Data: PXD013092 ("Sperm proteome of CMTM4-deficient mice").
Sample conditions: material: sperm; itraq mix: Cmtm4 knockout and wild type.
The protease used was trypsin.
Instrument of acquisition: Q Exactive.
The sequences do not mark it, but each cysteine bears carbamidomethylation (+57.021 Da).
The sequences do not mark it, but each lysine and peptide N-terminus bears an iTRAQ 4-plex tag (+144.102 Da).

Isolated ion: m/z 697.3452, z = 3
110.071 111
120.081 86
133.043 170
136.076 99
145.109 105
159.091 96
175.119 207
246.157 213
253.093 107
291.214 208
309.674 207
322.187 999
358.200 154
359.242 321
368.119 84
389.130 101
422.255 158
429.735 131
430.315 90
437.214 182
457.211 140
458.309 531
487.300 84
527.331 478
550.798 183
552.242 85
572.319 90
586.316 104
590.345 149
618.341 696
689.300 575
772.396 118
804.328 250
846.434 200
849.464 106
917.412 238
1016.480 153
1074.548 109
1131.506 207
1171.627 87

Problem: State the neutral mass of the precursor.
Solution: (m/z − 1.00728) × 3 = 2089.014 Da.

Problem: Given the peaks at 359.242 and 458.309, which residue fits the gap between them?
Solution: The peaks are 99.067 apart, matching valine (V) with residue mass 99.068.

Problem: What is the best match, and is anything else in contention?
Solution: TIVCPMIDVIDHDDFR - 99%

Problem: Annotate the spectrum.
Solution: 175.119 -> y1 +R, 322.187 -> y2 +F, 437.214 -> y3 +D, 552.242 -> y4 +D, 689.300 -> y5 +H, 804.328 -> y6 +D, 917.412 -> y7 +I, 1016.480 -> y8 +V, 1131.506 -> y9 +D, 246.157 -> b1 +T, 359.242 -> b2 +I, 458.309 -> b3 +V, 618.341 -> b4 +C, 846.434 -> b6 +PM, 1074.548 -> b8 +ID, 430.315 -> a3, 590.345 -> a4, 253.093 -> int(DH), 368.119 -> int(DHD), 389.130 -> int(CPM), 457.211 -> int(PMID), 110.071 -> imm. H, 120.081 -> imm. F, 133.043 -> imm. C(cam), 145.109 -> cleaved tag

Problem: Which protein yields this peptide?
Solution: Polypeptide N-acetylgalactosaminyltransferase 10 (Galnt10, Q6P9S7), residues 260 to 275.